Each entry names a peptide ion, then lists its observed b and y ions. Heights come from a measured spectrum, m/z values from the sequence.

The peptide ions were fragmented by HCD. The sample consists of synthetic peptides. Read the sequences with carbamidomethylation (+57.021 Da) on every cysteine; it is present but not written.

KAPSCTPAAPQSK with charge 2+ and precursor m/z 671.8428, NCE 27
m/z: 147.113 | I: 24 [y(1)],
m/z: 200.139 | I: 77 [b(2)],
m/z: 234.145 | I: 72 [y(2)],
m/z: 362.203 | I: 11 [y(3)],
m/z: 384.224 | I: 6 [b(4)],
m/z: 459.256 | I: 215 [y(4)],
m/z: 480.234 | I: 11 [y(9)²⁺],
m/z: 491.245 | I: 7 [b(10)²⁺],
m/z: 530.293 | I: 29 [y(5)],
m/z: 544.255 | I: 10 [b(5)],
m/z: 572.277 | I: 999 [y(11)²⁺],
m/z: 598.790 | I: 26 [b(12)²⁺],
m/z: 601.330 | I: 8 [y(6)],
m/z: 607.795 | I: 255 [y(12)²⁺],
m/z: 645.302 | I: 46 [b(6)],
m/z: 698.383 | I: 173 [y(7)],
m/z: 799.431 | I: 58 [y(8)],
m/z: 813.392 | I: 23 [b(8)],
m/z: 884.429 | I: 162 [b(9)],
m/z: 959.461 | I: 36 [y(9)],
m/z: 1046.494 | I: 48 [y(10)],
m/z: 1109.541 | I: 57 [b(11)],
m/z: 1143.546 | I: 242 [y(11)],
m/z: 1196.573 | I: 25 [b(12)],
m/z: 1214.583 | I: 80 [y(12)]

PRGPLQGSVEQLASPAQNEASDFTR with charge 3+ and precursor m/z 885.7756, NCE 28
m/z: 175.119 | I: 54 [y(1)],
m/z: 254.161 | I: 65 [b(2)],
m/z: 276.167 | I: 49 [y(2)],
m/z: 325.193 | I: 25 [b(6)²⁺],
m/z: 397.219 | I: 25 [b(8)²⁺],
m/z: 423.235 | I: 151 [y(3)],
m/z: 446.754 | I: 26 [b(9)²⁺],
m/z: 511.275 | I: 143 [b(10)²⁺],
m/z: 521.319 | I: 63 [b(5)],
m/z: 534.241 | I: 59 [y(9)²⁺],
m/z: 538.262 | I: 61 [y(4)],
m/z: 575.304 | I: 822 [b(11)²⁺],
m/z: 618.286 | I: 885 [y(11)²⁺],
m/z: 625.294 | I: 141 [y(5)],
m/z: 631.846 | I: 477 [b(12)²⁺],
m/z: 649.378 | I: 147 [b(6)],
m/z: 661.802 | I: 420 [y(12)²⁺],
m/z: 667.365 | I: 301 [b(13)²⁺],
m/z: 696.331 | I: 205 [y(6)],
m/z: 697.321 | I: 62 [y(13)²⁺],
m/z: 706.399 | I: 38 [b(7)],
m/z: 710.881 | I: 342 [b(14)²⁺],
m/z: 759.407 | I: 27 [b(15)²⁺],
m/z: 793.432 | I: 74 [b(8)],
m/z: 794.926 | I: 41 [b(16)²⁺],
m/z: 825.374 | I: 118 [y(7)],
m/z: 858.955 | I: 41 [b(17)²⁺],
m/z: 892.500 | I: 116 [b(9)],
m/z: 915.977 | I: 26 [b(18)²⁺],
m/z: 939.417 | I: 291 [y(8)],
m/z: 980.498 | I: 33 [b(19)²⁺],
m/z: 1021.543 | I: 157 [b(10)],
m/z: 1059.532 | I: 29 [b(21)²⁺],
m/z: 1067.475 | I: 155 [y(9)],
m/z: 1138.512 | I: 158 [y(10)],
m/z: 1149.601 | I: 181 [b(11)],
m/z: 1235.565 | I: 999 [y(11)],
m/z: 1262.685 | I: 104 [b(12)],
m/z: 1322.597 | I: 493 [y(12)],
m/z: 1333.722 | I: 197 [b(13)],
m/z: 1393.634 | I: 260 [y(13)],
m/z: 1420.754 | I: 235 [b(14)],
m/z: 1506.718 | I: 53 [y(14)]

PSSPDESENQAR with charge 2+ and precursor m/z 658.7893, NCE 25
m/z: 175.119 | I: 58 [y(1)],
m/z: 185.092 | I: 301 [b(2)],
m/z: 246.156 | I: 48 [y(2)],
m/z: 272.124 | I: 530 [b(3)],
m/z: 484.204 | I: 126 [b(5)],
m/z: 488.258 | I: 119 [y(4)],
m/z: 523.231 | I: 599 [y(9)²⁺],
m/z: 566.747 | I: 794 [y(10)²⁺],
m/z: 610.263 | I: 123 [y(11)²⁺],
m/z: 613.246 | I: 118 [b(6)],
m/z: 617.300 | I: 48 [y(5)],
m/z: 704.332 | I: 304 [y(6)],
m/z: 833.375 | I: 224 [y(7)],
m/z: 948.402 | I: 144 [y(8)],
m/z: 1045.454 | I: 999 [y(9)],
m/z: 1132.487 | I: 429 [y(10)],
m/z: 1219.519 | I: 244 [y(11)]

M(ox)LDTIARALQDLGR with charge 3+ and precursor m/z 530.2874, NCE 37
m/z: 175.119 | I: 243 [y(1)],
m/z: 232.140 | I: 69 [y(2)],
m/z: 261.127 | I: 99 [b(2)],
m/z: 345.224 | I: 999 [y(3)],
m/z: 376.154 | I: 33 [b(3)],
m/z: 460.251 | I: 104 [y(4)],
m/z: 464.770 | I: 32 [y(8)²⁺],
m/z: 477.201 | I: 12 [b(4)],
m/z: 500.288 | I: 299 [y(9)²⁺],
m/z: 556.830 | I: 208 [y(10)²⁺],
m/z: 588.310 | I: 116 [y(5)],
m/z: 607.354 | I: 689 [y(11)²⁺],
m/z: 664.868 | I: 851 [y(12)²⁺],
m/z: 701.394 | I: 77 [y(6)],
m/z: 721.410 | I: 239 [y(13)²⁺],
m/z: 772.431 | I: 162 [y(7)]

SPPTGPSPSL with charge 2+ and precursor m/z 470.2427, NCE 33
m/z: 132.102 | I: 999 [y(1)],
m/z: 185.092 | I: 857 [b(2)],
m/z: 219.134 | I: 279 [y(2)],
m/z: 282.145 | I: 89 [b(3)],
m/z: 316.187 | I: 894 [y(3)],
m/z: 383.193 | I: 132 [b(4)],
m/z: 403.219 | I: 49 [y(4)],
m/z: 440.214 | I: 423 [b(5)],
m/z: 537.267 | I: 216 [b(6)],
m/z: 557.293 | I: 39 [y(6)],
m/z: 624.299 | I: 867 [b(7)],
m/z: 721.352 | I: 91 [b(8)],
m/z: 755.393 | I: 113 [y(8)],
m/z: 808.384 | I: 227 [b(9)]